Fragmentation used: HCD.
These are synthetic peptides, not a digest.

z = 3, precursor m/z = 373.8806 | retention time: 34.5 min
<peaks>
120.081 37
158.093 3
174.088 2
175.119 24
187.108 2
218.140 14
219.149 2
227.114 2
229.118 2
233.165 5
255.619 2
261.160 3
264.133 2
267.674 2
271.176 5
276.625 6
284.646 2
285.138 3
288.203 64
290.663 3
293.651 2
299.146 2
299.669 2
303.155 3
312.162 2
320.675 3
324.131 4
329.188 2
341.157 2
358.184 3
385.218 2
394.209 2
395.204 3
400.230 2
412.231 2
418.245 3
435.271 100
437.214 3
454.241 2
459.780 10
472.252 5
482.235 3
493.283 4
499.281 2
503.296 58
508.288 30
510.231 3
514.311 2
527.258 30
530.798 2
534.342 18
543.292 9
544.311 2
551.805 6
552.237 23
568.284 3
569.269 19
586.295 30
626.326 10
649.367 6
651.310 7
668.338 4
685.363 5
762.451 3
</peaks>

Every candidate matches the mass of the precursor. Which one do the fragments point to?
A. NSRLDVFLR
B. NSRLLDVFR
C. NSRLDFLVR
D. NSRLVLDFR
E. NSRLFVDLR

Answer A: NSRLDVFLR. Per candidate, the matched b and y ions number 14 for A, 6 for B, 10 for C, 7 for D and 7 for E.

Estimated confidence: 0.99
Interpreted peaks:
imm F 120.081
y1-NH3 158.093
a2 174.088
y1 175.119
y3^2+ 218.140
int. LD 229.118
int. FL-CO 233.165
int. FL 261.160
y4^2+ 267.674
y2-NH3 271.176
b5-H2O^2+ 284.646
b5-NH3^2+ 285.138
y2 288.203
b5^2+ 293.651
b3-NH3 341.157
b3 358.184
int. RLD 385.218
y3-NH3 418.245
y3 435.271
b4-NH3 454.241
y7^2+ 459.780
int. SRLD 472.252
y8^2+ 503.296
y4 534.342
b5-H2O 568.284
b5-NH3 569.269
b5 586.295
y5 649.367
b6-NH3 668.338
b6 685.363
y6 762.451